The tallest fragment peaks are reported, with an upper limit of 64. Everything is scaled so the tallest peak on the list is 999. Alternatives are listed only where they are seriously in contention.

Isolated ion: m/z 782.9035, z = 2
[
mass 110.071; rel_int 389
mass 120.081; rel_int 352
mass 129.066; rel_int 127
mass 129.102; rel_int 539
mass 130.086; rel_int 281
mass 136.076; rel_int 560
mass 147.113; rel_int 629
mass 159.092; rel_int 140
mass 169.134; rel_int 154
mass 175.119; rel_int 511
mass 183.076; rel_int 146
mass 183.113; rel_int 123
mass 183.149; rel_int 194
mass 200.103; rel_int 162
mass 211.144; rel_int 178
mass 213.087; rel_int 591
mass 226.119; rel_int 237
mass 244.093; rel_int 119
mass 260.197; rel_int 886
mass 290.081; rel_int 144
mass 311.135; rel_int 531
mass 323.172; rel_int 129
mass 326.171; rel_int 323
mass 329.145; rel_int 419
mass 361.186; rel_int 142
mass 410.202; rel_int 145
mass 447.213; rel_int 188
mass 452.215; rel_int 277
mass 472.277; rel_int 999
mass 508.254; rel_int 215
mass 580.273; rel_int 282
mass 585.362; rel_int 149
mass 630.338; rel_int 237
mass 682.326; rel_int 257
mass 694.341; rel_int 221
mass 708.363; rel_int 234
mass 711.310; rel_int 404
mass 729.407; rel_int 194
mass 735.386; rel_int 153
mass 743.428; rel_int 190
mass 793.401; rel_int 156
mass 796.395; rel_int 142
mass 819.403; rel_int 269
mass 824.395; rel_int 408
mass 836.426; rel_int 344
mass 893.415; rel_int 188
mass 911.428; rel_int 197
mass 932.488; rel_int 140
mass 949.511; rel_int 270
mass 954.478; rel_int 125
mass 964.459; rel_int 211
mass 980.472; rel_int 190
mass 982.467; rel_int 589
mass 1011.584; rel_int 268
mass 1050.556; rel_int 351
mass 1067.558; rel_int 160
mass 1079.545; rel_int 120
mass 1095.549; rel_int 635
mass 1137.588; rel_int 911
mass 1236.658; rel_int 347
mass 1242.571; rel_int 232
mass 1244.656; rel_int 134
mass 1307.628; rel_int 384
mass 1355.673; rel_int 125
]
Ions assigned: 175.119 -> y1, 361.186 -> y3, 508.254 -> y4, 708.363 -> y6, 836.426 -> y7, 949.511 -> y8, 1050.556 -> y9, 1137.588 -> y10, 1236.658 -> y11, 329.145 -> b3, 819.403 -> y7-NH3, 932.488 -> y8-NH3, 183.076 -> b2-H2O, 311.135 -> b3-H2O, 410.202 -> b4-H2O, 120.081 -> imm(F)
Best match: EAQVSTLQSLFGER
Match confidence: 0.99
Modifications: none; Chemical formula: C67H109N19O24; Calculated mass: 1563.7893 Da; Precursor error: +2.0 ppm; Backbone bonds with an ion: 9 of 13; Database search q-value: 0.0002; From protein: Origin recognition complex subunit 5 (Orc5, Q9WUV0); Position in protein: 12-25; Precursor neutral mass: 1563.792 Da; Residues whose order the peaks leave open: E1-Q3, S9-L10, G12-E13

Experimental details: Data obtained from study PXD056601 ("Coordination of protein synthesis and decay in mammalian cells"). organism=Mus musculus. enzyme=trypsin. These are HCD spectra acquired on Orbitrap Exploris 480.